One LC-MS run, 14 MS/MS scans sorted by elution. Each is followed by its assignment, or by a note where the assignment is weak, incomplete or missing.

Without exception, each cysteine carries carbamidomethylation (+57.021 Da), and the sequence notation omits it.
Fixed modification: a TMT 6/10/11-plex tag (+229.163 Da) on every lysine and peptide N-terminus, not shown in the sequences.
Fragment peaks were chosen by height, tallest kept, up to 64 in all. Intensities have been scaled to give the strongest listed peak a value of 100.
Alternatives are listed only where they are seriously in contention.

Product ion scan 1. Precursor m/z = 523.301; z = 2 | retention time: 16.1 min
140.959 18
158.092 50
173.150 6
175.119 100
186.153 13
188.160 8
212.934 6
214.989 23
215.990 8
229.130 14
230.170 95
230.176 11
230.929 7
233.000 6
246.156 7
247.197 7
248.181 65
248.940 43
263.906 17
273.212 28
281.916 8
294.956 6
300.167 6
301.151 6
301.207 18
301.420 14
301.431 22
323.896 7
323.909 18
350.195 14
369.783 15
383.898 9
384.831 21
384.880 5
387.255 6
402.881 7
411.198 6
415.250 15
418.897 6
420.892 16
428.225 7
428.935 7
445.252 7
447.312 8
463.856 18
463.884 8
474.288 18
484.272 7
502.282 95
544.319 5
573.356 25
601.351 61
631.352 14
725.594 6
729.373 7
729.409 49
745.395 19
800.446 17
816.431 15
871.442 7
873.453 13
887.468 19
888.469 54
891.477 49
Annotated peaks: y1 (175.119); intact tag (230.170); b3 (502.282); b4 (601.351); y1-NH3 (158.092); b5 (729.409); a1 (273.212); a4 (573.356); y7 (745.395); b1 (301.207); a3 (474.288); b6 (800.446); b2 (415.250); y2-NH3 (229.130); y6 (631.352); b3-H2O (484.272); y4-NH3 (428.225); y2 (246.156); y4 (445.252); y3-NH3 (300.167); a2 (387.255); internal NSV (301.151); y5 (544.319)
Top candidate: ANSVQAAR (prob. 0.99)
Cleavages seen: 7 of 7

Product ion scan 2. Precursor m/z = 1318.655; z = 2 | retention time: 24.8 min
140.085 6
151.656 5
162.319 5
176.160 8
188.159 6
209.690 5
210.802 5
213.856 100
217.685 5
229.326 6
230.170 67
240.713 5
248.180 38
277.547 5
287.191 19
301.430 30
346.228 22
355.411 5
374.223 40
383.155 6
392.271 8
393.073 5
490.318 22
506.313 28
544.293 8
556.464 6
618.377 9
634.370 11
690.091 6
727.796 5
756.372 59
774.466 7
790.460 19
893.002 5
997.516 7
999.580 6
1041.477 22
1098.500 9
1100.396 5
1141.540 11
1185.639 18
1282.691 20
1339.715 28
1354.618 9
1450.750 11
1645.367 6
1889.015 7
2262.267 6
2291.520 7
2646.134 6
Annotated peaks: none made
Top candidate: no reliable match

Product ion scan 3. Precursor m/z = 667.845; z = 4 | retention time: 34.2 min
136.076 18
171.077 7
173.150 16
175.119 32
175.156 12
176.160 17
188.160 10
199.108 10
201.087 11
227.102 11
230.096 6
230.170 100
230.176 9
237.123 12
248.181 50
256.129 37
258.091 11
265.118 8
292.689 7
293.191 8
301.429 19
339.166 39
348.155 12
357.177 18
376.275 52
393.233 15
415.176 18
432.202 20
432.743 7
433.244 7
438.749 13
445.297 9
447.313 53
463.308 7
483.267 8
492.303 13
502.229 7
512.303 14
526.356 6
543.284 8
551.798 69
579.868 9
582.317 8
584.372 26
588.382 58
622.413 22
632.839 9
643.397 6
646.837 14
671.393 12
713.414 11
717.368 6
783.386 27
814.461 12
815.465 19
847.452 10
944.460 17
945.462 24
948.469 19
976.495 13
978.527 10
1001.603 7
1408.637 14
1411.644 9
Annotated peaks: intact tag (230.170); y7(2+) (551.798); y1 (175.119); b12(2+) (783.386); y3 (432.202); immonium Y (136.076); y3-NH3 (415.176); b1 (393.233); b9(2+) (646.837); b2 (492.303); y5(2+) (438.749); b6-NH3 (976.495); internal PESK (671.393); b5-NH3 (847.452); y7-NH3(2+) (543.284); b8(2+) (582.317); internal TRDE (502.229); b5(2+) 13C (433.244); b5(2+) (432.743)
Top candidate: YVTRDEVAEASDPESKPCR picked at isotope +1 (prob. 0.99)
Cleavages seen: 9 of 18

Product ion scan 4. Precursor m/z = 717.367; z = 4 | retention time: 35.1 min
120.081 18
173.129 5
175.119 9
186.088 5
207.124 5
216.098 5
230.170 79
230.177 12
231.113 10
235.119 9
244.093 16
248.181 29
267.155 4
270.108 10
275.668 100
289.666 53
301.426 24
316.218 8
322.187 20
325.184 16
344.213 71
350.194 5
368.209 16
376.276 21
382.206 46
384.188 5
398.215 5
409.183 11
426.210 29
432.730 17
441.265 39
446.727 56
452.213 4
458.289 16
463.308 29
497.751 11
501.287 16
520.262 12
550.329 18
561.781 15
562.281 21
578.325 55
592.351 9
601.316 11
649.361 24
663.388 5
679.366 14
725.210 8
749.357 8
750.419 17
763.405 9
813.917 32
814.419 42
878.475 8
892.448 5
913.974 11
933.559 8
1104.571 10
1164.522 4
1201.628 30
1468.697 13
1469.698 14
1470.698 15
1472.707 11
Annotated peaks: intact tag (230.170); b1 (344.213); b6(2+) (446.727); b3 (578.325); b3(2+) (289.666); b5(2+) (382.206); y13(2+) 13C (814.419); b2 (441.265); y13(2+) (813.917); y9 (1201.628); y2 (463.308); internal PGDR (426.210); b4 (649.361); b8-H2O(2+) 13C (562.281); y1 (376.276); a3 (550.329); immonium F (120.081); y5 (750.419); b4(2+) (325.184); internal NE (244.093); b8-H2O(2+) (561.781); y10(2+) (679.366); b7(2+) (520.262); y15(2+) (913.974); y9(2+) (601.316); internal PGD (270.108); y8 (1104.571); internal PH (235.119); y3 (592.351); b5 (763.405); a1 (316.218); y6 (878.475); b6 (892.448); internal QS (216.098); internal AN (186.088); y4 (663.388); internal PH-CO (207.124); internal PPEQ (452.213)
Top candidate: NPHANEFTVPGDRPPEQSAESK picked at isotope +1 (prob. 0.90)
Cleavages seen: 17 of 21

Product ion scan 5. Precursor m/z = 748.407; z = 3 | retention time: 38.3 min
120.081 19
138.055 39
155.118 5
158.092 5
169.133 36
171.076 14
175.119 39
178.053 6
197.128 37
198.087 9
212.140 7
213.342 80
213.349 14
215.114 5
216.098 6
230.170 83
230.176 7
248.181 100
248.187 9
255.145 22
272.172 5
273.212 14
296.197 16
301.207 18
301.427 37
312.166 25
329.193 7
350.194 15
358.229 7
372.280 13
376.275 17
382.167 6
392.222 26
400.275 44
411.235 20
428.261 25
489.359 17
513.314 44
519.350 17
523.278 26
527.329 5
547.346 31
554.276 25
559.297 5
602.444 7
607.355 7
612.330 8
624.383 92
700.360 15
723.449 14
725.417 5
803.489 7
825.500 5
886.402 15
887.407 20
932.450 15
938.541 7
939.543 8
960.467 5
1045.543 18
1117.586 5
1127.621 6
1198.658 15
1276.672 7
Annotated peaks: y6 (624.383); intact tag (230.170); y1 (175.119); b7(2+) (523.278); y3-NH3 (312.166); y4 (428.261); y2-NH3 (255.145); y4-NH3 (411.235); b7 (1045.543); internal VPV (296.197); y7 (723.449); b3-NH3 (612.330); y9 13C (939.543); y3 (329.193); y6-NH3 (607.355); y9 (938.541); y1-NH3 (158.092); y5 (527.329); y2 (272.172); b4-NH3 (725.417)
Top candidate: ERNLSTDASTNTVPVVGPR picked at isotope +1 (prob. 0.98)
Cleavages seen: 9 of 18

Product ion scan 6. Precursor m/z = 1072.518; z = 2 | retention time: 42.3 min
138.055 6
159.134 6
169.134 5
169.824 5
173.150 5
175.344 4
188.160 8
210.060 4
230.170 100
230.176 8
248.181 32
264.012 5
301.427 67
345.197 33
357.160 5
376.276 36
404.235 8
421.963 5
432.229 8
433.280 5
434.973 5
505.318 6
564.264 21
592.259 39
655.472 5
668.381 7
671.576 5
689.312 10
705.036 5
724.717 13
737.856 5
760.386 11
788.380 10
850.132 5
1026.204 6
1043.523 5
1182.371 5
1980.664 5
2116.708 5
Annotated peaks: intact tag (230.170); b3 (592.259); y1 (376.276); b1 (345.197); a3 (564.264); a5 (760.386); b5 (788.380); b4 (689.312); b2 (432.229); a2 (404.235); y3 (668.381); y2 (505.318); internal CPV (357.160)
Top candidate: DSCPVLCGGNGEYEK picked at isotope +1 (prob. 0.98)
Cleavages seen: 8 of 14

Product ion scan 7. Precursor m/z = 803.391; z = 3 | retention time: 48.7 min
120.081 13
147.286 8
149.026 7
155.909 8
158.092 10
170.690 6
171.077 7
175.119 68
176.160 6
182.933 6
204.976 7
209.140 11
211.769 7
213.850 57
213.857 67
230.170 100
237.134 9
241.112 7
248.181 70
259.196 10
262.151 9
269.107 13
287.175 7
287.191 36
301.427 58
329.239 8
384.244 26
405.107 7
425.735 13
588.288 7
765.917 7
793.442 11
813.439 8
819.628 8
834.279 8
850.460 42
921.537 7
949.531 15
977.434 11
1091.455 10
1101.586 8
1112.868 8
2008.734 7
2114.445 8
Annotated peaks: intact tag (230.170); y1 (175.119); b7 (850.460); b1 (287.191); b2 (384.244); b8 (949.531); immonium F (120.081); b6 (793.442); y1-NH3 (158.092); y8 (1091.455); a1 (259.196); a8 (921.537); internal DEC (405.107); y4 (588.288)
Top candidate: GPPPTNGVMHVDECVEFHR picked at isotope +1 (prob. 0.90)
Cleavages seen: 8 of 18

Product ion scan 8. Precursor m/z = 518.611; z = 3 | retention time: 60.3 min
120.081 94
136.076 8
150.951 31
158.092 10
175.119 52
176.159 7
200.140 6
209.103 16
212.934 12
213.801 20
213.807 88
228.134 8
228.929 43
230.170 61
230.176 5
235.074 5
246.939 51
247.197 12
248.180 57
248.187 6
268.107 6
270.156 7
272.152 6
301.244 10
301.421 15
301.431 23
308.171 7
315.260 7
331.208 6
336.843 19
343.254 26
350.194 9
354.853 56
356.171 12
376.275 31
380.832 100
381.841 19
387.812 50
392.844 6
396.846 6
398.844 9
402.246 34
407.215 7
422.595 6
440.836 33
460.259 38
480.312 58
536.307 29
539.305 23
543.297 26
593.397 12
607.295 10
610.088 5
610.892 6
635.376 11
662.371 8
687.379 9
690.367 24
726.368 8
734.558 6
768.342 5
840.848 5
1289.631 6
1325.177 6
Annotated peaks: immonium F (120.081); intact tag (230.170); y1 (175.119); b2 (460.259); y4 (402.246); b3-CH4SO (543.297); b4-CH4SO (690.367); y5 (539.305); y1-NH3 (158.092); b3 (607.295); y5(2+) (270.156); y3 (331.208)
Top candidate: TEM[+15.9949]FLFHAVGR picked at isotope +1 (prob. 0.99)
Cleavages seen: 6 of 10

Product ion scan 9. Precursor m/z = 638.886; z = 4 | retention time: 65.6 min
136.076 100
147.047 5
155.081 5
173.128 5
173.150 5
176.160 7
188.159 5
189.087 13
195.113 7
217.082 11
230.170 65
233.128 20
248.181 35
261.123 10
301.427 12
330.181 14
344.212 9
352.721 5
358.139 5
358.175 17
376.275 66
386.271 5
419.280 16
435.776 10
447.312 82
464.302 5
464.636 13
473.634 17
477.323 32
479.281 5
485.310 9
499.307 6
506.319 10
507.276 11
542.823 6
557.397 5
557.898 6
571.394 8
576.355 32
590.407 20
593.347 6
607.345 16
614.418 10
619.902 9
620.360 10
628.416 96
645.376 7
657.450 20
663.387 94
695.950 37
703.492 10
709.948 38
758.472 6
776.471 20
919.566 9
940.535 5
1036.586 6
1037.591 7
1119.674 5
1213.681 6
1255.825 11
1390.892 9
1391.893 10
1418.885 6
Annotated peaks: immonium Y (136.076); b7(2+) (628.416); y4 (663.387); y2 (447.312); y1 (376.275); intact tag (230.170); b8(2+) (709.948); y3 (576.355); y5 (776.471); internal VKVT (657.450); internal YP-CO (233.128); b8(3+) (473.634); internal YPP (358.175); b7(3+) (419.280); internal SE-CO (189.087); b7 (1255.825); internal SE (217.082); internal YP (261.123); a8 13C (1391.893); b7-NH3(2+) (619.902); a8 (1390.892); b6(2+) (571.394); internal PP (195.113); y7 13C (1037.591); y4-H2O (645.376); b8 (1418.885); b9(2+) (758.472); y7 (1036.586); b1 (386.271)
Top candidate: RVKVTVNYPPYISEAK picked at isotope +1 (prob. 0.99)
Cleavages seen: 10 of 15

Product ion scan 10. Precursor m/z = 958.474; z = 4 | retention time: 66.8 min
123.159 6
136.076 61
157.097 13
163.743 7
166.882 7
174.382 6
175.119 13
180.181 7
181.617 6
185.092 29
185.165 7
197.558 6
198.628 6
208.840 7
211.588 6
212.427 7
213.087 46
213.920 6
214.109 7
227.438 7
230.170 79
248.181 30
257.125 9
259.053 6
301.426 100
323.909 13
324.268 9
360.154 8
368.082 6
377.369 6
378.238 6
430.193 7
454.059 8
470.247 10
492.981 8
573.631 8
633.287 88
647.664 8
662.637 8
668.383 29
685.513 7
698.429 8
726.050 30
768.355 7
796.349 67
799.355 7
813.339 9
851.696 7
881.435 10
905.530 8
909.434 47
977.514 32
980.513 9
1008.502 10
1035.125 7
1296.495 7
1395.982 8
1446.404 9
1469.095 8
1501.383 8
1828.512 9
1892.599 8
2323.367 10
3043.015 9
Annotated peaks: b3 (633.287); intact tag (230.170); b4 (796.349); immonium Y (136.076); b5 (909.434); y9 (977.514); y6 (668.383); y1 (175.119); y4 (470.247); b6 (1008.502); a5 (881.435); a6 (980.513); internal PDF (360.154); a4 (768.355)
Top candidate: CQDYIVADPSPDFPDQQQCKPPDVVGHTR picked at isotope +3 (prob. 0.85)
Cleavages seen: 8 of 28

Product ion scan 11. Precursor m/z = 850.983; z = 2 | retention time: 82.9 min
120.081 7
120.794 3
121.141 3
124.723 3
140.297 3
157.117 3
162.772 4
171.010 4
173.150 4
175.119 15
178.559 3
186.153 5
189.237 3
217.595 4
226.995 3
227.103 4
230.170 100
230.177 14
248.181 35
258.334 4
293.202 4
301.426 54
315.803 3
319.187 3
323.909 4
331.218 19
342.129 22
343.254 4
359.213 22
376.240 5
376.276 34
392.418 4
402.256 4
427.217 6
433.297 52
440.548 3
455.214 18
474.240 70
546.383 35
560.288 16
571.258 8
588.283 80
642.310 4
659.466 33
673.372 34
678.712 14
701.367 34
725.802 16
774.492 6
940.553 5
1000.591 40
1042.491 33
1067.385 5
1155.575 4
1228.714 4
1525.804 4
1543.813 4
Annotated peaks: intact tag (230.170); b3 (588.283); b2 (474.240); y2 (433.297); y7 (1000.591); y3 (546.383); b4 (701.367); y1 (376.276); a4 (673.372); b7 (1042.491); y4 (659.466); internal PED (342.129); b1 (359.213); a1 (331.218); internal LPED (455.214); a3 (560.288); b3-NH3 (571.258); y5 (774.492); b8 (1155.575); internal PE (227.103)
Top candidate: EN[+0.9840]NLPEDILGK (prob. 0.95)
Cleavages seen: 9 of 10

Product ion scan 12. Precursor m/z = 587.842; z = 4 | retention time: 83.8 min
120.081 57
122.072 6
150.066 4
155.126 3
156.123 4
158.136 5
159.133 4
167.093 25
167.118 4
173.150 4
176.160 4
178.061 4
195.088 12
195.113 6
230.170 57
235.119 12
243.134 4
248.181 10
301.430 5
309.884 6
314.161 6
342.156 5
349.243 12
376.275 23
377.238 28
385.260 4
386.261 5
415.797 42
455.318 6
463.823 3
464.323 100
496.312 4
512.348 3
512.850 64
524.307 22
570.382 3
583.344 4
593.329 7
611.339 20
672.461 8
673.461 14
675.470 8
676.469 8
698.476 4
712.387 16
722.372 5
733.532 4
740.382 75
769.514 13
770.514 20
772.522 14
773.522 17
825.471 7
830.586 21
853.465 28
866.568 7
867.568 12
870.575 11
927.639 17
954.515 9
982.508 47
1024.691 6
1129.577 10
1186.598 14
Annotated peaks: y4(2+) (464.323); b4 (740.382); y5(2+) (512.850); immonium F (120.081); intact tag (230.170); b6 (982.508); y3(2+) (415.797); b1 (377.238); b5 (853.465); internal GH-CO (167.093); y1 (376.275); b2 (524.307); y3 (830.586); b3 (611.339); y4 (927.639); a4 (712.387); b8 (1186.598); a1 (349.243); internal HP (235.119); internal GH (195.088); b7 (1129.577); a6 (954.515); b3-H2O (593.329); a5 (825.471); y4(3+) (309.884); internal PP (195.113); internal PK (455.318); y5 (1024.691); b4-H2O (722.372); internal FGH (342.156); a2 (496.312); internal EL (243.134); y2 (733.532); internal PP-CO (167.118)
Top candidate: FFSELEFGHPPPKK picked at isotope +1 (prob. 0.99)
Cleavages seen: 13 of 13

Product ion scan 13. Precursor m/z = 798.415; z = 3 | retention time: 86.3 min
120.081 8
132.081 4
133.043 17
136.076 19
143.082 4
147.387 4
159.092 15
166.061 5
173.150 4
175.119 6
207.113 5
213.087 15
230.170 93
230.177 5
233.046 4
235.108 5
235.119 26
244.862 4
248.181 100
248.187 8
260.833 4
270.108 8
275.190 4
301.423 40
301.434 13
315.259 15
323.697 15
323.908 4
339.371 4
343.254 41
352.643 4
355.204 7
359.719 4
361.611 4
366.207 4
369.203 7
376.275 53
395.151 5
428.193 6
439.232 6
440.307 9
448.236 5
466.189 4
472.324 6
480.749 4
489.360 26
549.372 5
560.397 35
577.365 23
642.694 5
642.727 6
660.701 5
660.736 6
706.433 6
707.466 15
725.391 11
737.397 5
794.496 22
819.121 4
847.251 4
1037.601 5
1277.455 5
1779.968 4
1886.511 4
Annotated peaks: intact tag (230.170); y1 (376.275); b1 (343.254); y3 (560.397); y2 (489.360); b3 (577.365); y5 (794.496); immonium C(cam) (133.043); a1 (315.259); immonium W (159.092); y4 (707.466); b2 (440.307); immonium F (120.081); internal PDG (270.108); b4(2+) (369.203); b6-H2O(2+) (439.232); b6(2+) (448.236); b4 (737.397); internal PHC (395.151); a3 (549.372); y7 (1037.601); internal PHCA (466.189)
Top candidate: LPHCASM[+15.9949]TPDGWSFALK picked at isotope +1 (prob. 0.90); alternatively LPHCASMTP[+15.9949]DGWSFALK picked at isotope +1 (prob. 0.05)
Same sequence; the site is what is uncertain.
Cleavages seen: 11 of 16

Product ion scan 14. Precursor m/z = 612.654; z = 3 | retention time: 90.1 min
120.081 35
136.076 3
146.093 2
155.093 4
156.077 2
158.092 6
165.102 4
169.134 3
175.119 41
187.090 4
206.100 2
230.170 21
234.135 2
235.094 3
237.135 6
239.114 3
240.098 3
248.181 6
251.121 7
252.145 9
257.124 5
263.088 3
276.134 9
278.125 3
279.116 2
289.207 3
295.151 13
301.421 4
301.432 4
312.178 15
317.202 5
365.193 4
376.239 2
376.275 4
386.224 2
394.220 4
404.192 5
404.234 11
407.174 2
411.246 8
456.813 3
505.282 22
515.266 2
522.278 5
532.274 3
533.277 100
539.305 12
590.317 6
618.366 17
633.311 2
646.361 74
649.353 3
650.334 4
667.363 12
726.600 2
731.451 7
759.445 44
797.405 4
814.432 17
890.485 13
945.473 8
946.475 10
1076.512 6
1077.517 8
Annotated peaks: b3 (533.277); b4 (646.361); b5 (759.445); y1 (175.119); immonium F (120.081); a3 (505.282); intact tag (230.170); a4 (618.366); y6 (814.432); y2 (312.178); y2-NH3 (295.151); b6 (890.485); y5 (667.363); y4 (539.305); b2 (404.234); y7 13C (946.475); internal FQ (276.134); y7 (945.473); y3 (411.246); y8 13C (1077.517); internal MF-CO (251.121); a5 (731.451); y1-NH3 (158.092); internal VH (237.135); y8 (1076.512); b1 (317.202); internal FQQ (404.192); internal QQ (257.124); y4-NH3 (522.278); y3-NH3 (394.220); y5-NH3 (650.334); y6-NH3 (797.405); internal QVH (365.193); internal MM-CO (235.094); a1 (289.207); internal MM (263.088); b3-H2O (515.266); b2-H2O (386.224); a2 (376.239); internal MF (279.116); internal MFQ (407.174)
Top candidate: SSEILMMFQQVHR picked at isotope +1 (prob. 0.99)
Cleavages seen: 12 of 12

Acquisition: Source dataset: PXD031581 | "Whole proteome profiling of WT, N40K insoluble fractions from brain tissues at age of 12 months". The analysed material came from Mus musculus. Sample details: run type: fraction series; material: hippocampus; time: 12 months of age; extract: RIPA-insoluble fraction (8 M urea, 2% SDS); tmt mix: wild type and N40K transgenic; fraction: 29. The protein sample was treated with trypsin for digestion. MS instrument: Q Exactive HF | fragmentation: HCD.